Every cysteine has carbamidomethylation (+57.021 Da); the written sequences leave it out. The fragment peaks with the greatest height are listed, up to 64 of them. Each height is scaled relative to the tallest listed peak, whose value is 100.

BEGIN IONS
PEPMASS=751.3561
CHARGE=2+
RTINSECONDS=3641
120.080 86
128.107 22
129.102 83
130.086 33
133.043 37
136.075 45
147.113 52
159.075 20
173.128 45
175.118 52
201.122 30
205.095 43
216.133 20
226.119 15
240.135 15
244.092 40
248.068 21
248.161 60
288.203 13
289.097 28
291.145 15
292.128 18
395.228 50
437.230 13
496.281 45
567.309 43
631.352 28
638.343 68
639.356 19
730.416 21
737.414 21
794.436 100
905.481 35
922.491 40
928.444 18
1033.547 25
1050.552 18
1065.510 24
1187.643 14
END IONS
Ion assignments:
  147.113 y1
  248.161 y2
  395.228 y3
  496.281 y4
  567.309 y5
  638.343 y6
  737.414 y7
  794.436 y8
  922.491 y9
  1050.552 y10
  205.095 b2
  292.128 b3
  129.102 y1-H2O
  130.086 y1-NH3
  905.481 y9-NH3
  1033.547 y10-NH3
  248.068 internal SC
  289.097 internal CQ
  120.080 immonium F
  133.043 immonium C(cam)
Potential peptides:
  FGSCQQGVAATFTK (prob. 99%)
Modified residues: only the fixed ones; Error: -3.6 ppm; Bond coverage: 12 of 13; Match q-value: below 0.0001; Protein match: Integrin subunit alpha 6 (Itga6, A0ABK0LL92); Protein positions: 185-198; Species: Rattus norvegicus

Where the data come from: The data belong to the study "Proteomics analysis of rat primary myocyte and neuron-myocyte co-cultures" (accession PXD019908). The sample derives from Rattus norvegicus. Proteolysis: trypsin. The instrument was Q Exactive.